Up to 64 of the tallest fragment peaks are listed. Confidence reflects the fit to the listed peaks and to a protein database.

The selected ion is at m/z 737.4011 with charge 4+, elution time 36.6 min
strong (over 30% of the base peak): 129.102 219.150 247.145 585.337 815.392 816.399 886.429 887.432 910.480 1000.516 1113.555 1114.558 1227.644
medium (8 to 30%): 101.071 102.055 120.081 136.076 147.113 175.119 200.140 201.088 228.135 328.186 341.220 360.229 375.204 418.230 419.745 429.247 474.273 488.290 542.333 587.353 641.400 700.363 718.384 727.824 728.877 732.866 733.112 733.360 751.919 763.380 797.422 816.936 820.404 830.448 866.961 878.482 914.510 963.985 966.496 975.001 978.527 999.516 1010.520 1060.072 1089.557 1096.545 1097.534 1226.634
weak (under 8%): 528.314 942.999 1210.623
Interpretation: VKTQAIQSAAESTEM(+15.99)LLRIDDVIAAEK (prob. 90%)
Mods: oxidation on M15; Molecular formula: C125H216N34O45S; Calculated mass: 2945.5380 Da; Error: +12.7 ppm; Explained intensity: 20%; Backbone bonds with an ion: 10 of 26; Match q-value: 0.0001; Observed mass: 2945.575 Da; Stretches of unproven order: V1-A5, S8-A9, T13-E14, M15-I23, A24-E26
Ions assigned: 101.071 is immonium Q, 102.055 is immonium E, 129.102 is y1-H2O, 147.113 is y1, 418.230 is y4, 419.745 is b8-H2O++, 528.314 is b5, 641.400 is b6, 751.919 is y13++, 866.961 is y15++, 878.482 is y16-CH4SO++, 910.480 is y16++, 942.999 is y17-CH4SO++, 966.496 is y17-NH3++, 975.001 is y17++, 978.527 is y18-CH4SO++, 1010.520 is y18++, 1089.557 is y20++

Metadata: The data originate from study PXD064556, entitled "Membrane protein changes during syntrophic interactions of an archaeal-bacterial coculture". Organisms in this study: Nitratidesulfovibrio vulgaris str. Hildenborough and Methanococcus maripaludis S2. Conditions of this sample: treatment: monoculture; material: whole cells; medium: CCMA medium, anaerobic, 37 °C; time: stationary phase. Cleaved with trypsin. Peptides were fragmented with HCD and the spectra were recorded on Orbitrap Exploris 480.